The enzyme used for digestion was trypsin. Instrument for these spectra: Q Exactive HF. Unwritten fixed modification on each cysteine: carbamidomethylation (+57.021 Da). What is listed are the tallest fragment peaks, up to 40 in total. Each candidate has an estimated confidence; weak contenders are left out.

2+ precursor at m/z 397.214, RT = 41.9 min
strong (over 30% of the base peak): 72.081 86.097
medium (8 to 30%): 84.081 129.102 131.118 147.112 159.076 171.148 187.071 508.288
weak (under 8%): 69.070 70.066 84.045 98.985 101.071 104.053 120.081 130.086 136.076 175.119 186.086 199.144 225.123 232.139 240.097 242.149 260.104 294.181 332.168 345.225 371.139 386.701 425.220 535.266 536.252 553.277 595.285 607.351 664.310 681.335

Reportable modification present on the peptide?
No, none.

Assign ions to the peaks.
175.119 [y1 +R], 345.225 [y3 +AV], 508.288 [y4 +Y], 607.351 [y5 +V], 187.071 [b2 +DA], 159.076 [a2], 72.081 [imm. V], 136.076 [imm. Y]

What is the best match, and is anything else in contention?
DAVYAVR 95%